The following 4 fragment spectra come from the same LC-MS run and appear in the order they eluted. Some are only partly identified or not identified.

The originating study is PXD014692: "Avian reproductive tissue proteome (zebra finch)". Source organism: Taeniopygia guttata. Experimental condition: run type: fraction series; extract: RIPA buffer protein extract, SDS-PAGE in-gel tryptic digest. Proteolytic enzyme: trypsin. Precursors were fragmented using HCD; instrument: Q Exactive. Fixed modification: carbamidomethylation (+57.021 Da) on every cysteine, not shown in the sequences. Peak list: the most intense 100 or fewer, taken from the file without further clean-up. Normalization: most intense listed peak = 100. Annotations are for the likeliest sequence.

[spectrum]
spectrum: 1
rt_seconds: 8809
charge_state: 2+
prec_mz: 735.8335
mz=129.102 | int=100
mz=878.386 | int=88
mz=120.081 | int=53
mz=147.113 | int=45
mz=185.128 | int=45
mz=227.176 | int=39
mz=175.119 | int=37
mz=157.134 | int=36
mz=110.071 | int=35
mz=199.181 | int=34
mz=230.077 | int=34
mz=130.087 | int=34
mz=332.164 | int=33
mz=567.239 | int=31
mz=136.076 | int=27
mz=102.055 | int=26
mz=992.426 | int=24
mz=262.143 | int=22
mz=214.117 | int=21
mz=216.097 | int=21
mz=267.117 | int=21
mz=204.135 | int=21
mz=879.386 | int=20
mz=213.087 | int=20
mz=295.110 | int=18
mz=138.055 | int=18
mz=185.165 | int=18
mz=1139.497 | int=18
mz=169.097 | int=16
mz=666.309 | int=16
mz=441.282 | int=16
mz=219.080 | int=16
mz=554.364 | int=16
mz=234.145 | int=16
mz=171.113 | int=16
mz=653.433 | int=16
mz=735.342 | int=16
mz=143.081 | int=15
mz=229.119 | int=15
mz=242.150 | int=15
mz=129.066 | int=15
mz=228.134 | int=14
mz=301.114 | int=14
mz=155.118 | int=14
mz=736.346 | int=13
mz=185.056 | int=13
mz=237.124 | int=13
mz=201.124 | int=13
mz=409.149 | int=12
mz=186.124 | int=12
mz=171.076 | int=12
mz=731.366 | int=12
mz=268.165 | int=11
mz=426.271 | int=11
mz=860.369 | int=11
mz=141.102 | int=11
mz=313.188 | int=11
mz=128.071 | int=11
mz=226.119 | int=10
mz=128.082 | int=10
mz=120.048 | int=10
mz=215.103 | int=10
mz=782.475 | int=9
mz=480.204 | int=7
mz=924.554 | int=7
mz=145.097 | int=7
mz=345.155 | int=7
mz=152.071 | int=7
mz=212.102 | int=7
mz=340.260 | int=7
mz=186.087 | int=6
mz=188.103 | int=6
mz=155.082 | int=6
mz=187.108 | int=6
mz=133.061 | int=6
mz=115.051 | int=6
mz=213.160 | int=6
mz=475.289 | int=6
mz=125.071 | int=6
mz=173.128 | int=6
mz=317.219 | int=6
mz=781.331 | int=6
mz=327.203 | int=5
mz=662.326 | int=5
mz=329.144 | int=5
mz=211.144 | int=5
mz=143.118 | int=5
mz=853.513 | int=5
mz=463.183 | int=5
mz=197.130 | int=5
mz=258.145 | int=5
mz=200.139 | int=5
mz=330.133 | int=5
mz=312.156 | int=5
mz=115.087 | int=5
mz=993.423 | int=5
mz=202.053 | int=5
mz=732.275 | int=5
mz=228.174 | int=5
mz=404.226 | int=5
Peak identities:
- 147.113: y1 +K
- 262.143: y2 +D
- 480.204: y3 +W[+31.9898]
- 567.239: y4 +S
- 666.309: y5 +V
- 781.331: y6 +D
- 878.386: y7 +P
- 992.426: y8 +N
- 1139.497: y9 +F
- 185.128: b2 +LA
- 332.164: b3 +M[+15.9949]
- 129.102: y1-H2O
- 130.087: y1-NH3
- 463.183: y3-NH3
- 860.369: y7-H2O
- 268.165: b3-CH4SO
- 157.134: a2
- 312.156: int(PDV)
- 409.149: int(M[+15.9949]FN)
- 120.081: F immonium
- 879.386: y7 iso1
- 993.423: y8 iso1
Match: LAM[+15.9949]FNPDVSW[+31.9898]DK
Probability: 0.90
Molecular formula: C65H95N15O22S | Precursor mass error: +1.9 ppm | Matched intensity: 39% | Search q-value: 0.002 | Precursor neutral mass: 1469.652 Da

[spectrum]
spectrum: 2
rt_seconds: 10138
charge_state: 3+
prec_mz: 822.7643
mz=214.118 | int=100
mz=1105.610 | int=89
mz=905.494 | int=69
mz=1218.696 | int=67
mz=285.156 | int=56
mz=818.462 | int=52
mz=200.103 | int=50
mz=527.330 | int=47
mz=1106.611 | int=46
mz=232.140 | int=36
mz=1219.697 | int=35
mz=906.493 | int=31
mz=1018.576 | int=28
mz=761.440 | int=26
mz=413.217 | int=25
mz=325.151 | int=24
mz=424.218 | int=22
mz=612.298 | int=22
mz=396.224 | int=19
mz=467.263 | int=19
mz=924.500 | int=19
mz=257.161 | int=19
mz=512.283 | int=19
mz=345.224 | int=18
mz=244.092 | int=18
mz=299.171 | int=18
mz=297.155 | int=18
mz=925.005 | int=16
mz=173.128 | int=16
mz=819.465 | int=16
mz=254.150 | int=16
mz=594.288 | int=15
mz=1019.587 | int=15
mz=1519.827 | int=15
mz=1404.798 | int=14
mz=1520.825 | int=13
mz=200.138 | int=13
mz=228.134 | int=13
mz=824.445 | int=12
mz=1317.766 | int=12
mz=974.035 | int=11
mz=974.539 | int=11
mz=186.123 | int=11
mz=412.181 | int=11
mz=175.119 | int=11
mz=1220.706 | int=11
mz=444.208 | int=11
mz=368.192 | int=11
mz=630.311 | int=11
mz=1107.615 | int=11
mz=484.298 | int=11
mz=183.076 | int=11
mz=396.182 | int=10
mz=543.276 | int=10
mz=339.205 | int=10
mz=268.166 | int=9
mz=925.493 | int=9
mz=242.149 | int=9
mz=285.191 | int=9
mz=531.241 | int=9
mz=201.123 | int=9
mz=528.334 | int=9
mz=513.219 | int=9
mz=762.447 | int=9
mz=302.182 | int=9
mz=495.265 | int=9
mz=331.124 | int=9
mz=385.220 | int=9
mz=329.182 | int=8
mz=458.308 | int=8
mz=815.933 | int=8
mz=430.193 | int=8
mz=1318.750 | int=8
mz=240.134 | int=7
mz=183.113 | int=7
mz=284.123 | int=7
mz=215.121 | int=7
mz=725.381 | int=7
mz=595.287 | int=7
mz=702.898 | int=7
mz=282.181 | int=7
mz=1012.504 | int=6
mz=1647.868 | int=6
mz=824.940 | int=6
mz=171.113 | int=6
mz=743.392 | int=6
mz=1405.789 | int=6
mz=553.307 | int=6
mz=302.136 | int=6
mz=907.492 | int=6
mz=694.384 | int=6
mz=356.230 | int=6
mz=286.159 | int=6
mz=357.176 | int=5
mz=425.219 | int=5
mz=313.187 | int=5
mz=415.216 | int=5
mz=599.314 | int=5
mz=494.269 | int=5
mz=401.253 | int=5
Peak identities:
- 175.119: y1 +R
- 232.140: y2 +G
- 345.224: y3 +I
- 458.308: y4 +I
- 1012.504: y9
- 214.118: b3 +GGV
- 285.156: b4 +A
- 413.217: b5 +Q
- 512.283: b6 +V
- 599.314: b7 +S
- 494.269: b6-H2O
- 694.384: b8-H2O
- 186.123: a3
- 257.161: a4
- 385.220: a5
- 228.134: int(GVA)
- 284.123: int(DSV-H2O)
- 299.171: int(VAQ)
- 302.136: int(DSV)
- 329.182: int(SIQ)
- 331.124: int(QDS)
- 357.176: int(IQD)
- 415.216: int(DSVI)
- 430.193: int(QDSV)
- 444.208: int(SIQD)
- 215.121: b3 iso1
- 286.159: b4 iso1
Match: GGVAQVSIQDSVISLSGPH[+15.9949]CIIGR
Probability: 0.25
Alternatives: GGVAQVSIQDSVISLSGP[+15.9949]HCIIGR (prob. 0.15); anything else (prob. 0.60)
Same sequence; the site is what is uncertain.
Precursor neutral mass: 2465.271 Da

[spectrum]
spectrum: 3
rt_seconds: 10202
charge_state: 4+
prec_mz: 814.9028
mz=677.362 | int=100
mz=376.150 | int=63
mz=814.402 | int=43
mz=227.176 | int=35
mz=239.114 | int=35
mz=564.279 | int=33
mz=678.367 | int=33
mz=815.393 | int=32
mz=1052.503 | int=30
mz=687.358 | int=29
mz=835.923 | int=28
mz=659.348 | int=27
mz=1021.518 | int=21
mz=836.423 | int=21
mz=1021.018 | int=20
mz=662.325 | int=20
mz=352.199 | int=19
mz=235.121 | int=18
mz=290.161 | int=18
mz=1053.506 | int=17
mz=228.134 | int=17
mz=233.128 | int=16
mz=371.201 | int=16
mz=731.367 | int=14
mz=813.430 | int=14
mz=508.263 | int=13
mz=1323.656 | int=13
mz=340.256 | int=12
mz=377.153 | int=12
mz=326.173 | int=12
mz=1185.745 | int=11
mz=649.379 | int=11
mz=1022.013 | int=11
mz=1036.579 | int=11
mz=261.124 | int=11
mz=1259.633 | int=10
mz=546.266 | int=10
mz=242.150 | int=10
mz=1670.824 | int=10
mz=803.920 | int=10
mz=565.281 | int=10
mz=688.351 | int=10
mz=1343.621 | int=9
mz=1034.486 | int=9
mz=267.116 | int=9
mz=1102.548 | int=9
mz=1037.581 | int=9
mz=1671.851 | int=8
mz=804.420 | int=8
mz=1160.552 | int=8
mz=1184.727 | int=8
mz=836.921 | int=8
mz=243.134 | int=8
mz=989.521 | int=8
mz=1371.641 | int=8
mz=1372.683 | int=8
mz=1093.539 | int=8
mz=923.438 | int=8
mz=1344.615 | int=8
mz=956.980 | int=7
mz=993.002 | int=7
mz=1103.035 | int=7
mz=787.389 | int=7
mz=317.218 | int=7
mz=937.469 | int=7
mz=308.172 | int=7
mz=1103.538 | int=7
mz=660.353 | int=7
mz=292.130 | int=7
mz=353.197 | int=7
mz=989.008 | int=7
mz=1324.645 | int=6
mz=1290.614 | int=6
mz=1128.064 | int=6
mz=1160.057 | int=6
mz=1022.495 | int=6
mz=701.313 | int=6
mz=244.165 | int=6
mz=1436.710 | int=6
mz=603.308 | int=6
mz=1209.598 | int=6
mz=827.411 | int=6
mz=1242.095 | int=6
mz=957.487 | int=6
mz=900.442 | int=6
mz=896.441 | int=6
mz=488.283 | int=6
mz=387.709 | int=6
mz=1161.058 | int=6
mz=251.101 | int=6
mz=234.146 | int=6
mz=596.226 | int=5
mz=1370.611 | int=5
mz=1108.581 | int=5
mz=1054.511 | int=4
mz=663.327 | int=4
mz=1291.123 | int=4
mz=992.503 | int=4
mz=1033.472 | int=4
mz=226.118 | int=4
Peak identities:
- 234.146: y2 +SK
- 371.201: y3 +H
- 508.263: y4 +H
- 896.441: y7 +M[+15.9949]QL
- 1209.598: y10 +AEI
- 1323.656: y11 +N
- 662.325: y11 2+
- 1436.710: y12 +I
- 787.389: y13 2+ +H
- 1670.824: y14 +P
- 835.923: y14 2+
- 900.442: y15 2+ +E
- 956.980: y16 2+ +L
- 992.503: y17 2+ +A
- 1021.018: y18 2+ +G
- 1102.548: y19 2+ +Y
- 1160.057: y20 2+ +D
- 239.114: b2 +HT
- 352.199: b3 +L
- 564.279: b5 +PD
- 677.362: b6 +L
- 387.709: b7 2+ +P
- 937.469: b8 +Y
- 1052.503: b9 +D
- 1343.621: b12 +YGA
- 353.197: y3-H2O
- 803.920: y14-CH4SO 2+
- 827.411: y14-NH3 2+
- 1093.539: y19-H2O 2+
- 1128.064: y20-CH4SO 2+
- 546.266: b5-H2O
- 659.348: b6-H2O
- 1034.486: b9-H2O
- 228.134: int(IN)
- 233.128: int(PY-CO)
- 242.150: int(QL)
- 243.134: int(LE)
- 261.124: int(PY)
- 292.130: int(YGA)
- 326.173: int(LPD)
- 376.150: int(PYD)
- 701.313: int(PDLPYD)
- 377.153: int(PYD) iso1
- 565.281: b5 iso1
- 660.353: b6-H2O iso1
- 678.367: b6 iso1
- 804.420: y14-CH4SO 2+ iso1
- 836.423: y14 2+ iso1
- 836.921: y14 2+ iso2
- 957.487: y16 2+ iso1
- 993.002: y17 2+ iso1
- 1021.518: y18 2+ iso1
- 1022.013: y18 2+ iso2
- 1053.506: b9 iso1
- 1054.511: b9 iso2
- 1160.552: y20 2+ iso1
- 1161.058: y20 2+ iso2
- 1344.615: b12 iso1
Match: HTLPDLPYDYGALEPHINAEIM[+15.9949]QLHHSK as its M+1 isotope
Probability: 0.99
Molecular formula: C146H219N39O44S | Matched intensity: 65% | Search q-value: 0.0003 | Precursor neutral mass: 3255.582 Da (M+1 peak)

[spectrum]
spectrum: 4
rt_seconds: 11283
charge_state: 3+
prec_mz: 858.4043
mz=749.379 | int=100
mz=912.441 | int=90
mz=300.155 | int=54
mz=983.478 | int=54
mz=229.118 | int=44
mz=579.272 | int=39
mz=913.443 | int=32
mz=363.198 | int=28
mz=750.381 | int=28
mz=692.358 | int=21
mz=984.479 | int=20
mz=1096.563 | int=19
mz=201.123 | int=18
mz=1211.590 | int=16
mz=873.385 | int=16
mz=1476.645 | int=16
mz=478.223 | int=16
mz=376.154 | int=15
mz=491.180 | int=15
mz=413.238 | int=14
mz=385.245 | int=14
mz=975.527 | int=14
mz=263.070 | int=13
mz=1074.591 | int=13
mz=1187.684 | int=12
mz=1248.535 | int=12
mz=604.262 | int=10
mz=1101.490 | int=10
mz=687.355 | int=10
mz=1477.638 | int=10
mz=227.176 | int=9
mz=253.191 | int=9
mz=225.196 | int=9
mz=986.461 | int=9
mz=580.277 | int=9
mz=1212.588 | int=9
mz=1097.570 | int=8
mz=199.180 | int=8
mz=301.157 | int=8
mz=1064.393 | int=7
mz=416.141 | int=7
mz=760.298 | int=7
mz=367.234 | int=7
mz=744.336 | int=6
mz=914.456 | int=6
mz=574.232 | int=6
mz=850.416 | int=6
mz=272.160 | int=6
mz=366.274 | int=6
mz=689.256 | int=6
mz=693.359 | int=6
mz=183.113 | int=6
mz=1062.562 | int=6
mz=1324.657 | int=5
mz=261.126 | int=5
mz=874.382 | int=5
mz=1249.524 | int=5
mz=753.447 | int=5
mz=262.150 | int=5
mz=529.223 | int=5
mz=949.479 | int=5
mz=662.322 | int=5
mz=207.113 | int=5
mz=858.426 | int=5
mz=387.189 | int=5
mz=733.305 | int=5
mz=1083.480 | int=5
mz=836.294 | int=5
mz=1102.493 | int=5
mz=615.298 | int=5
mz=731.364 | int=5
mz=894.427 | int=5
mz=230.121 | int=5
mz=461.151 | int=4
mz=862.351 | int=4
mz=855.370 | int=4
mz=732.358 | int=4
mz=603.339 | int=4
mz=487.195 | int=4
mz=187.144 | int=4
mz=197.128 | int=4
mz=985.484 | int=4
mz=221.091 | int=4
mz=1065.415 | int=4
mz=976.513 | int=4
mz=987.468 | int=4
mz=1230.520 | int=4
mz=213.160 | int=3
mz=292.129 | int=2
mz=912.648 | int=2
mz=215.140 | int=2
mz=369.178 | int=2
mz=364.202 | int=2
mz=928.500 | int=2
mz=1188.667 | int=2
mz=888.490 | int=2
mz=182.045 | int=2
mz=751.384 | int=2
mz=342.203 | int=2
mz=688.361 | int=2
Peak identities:
- 262.150: y2 +SR
- 363.198: y3 +T
- 478.223: y4 +D
- 579.272: y5 +T
- 692.358: y6 +L
- 749.379: y7 +G
- 912.441: y8 +Y
- 983.478: y9 +A
- 1096.563: y10 +L
- 1211.590: y11 +D
- 850.416: y15 2+
- 229.118: b2 +LD
- 300.155: b3 +A
- 413.238: b4 +I
- 615.298: b6 +SD
- 744.336: b7 +E
- 873.385: b8 +E
- 986.461: b9 +L
- 1101.490: b10 +D
- 1248.535: b11 +M[+15.9949]
- 1476.645: b13 +LD
- 731.364: y7-H2O
- 732.358: y7-NH3
- 894.427: y8-H2O
- 855.370: b8-H2O
- 1083.480: b10-H2O
- 1230.520: b11-H2O
- 201.123: a2
- 272.160: a3
- 385.245: a4
- 187.144: int(LT-CO)
- 197.128: int(LT-H2O)
- 215.140: int(LT)
- 221.091: int(YG)
- 261.126: int(M[+15.9949]L)
- 263.070: int(DM[+15.9949])
- 292.129: int(AYG)
- 342.203: int(LDL)
- 376.154: int(LDM[+15.9949])
- 387.189: int(DAIS)
- 461.151: int(SDEE)
- 491.180: int(DM[+15.9949]LD)
- 230.121: b2 iso1
- 301.157: b3 iso1
- 364.202: y3 iso1
- 580.277: y5 iso1
- 693.359: y6 iso1
- 750.381: y7 iso1
- 751.384: y7 iso2
- 874.382: b8 iso1
- 913.443: y8 iso1
- 984.479: y9 iso1
- 985.484: y9 iso2
- 987.468: b9 iso1
- 1097.570: y10 iso1
- 1102.493: b10 iso1
- 1212.588: y11 iso1
- 1477.638: b13 iso1
Match: LDAISDEELDM[+15.9949]LDLAYGLTDTSR as its M+1 isotope
Probability: 0.99
Molecular formula: C108H174N26O44S | Matched intensity: 78% | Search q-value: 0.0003 | Precursor neutral mass: 2572.191 Da (M+1 peak)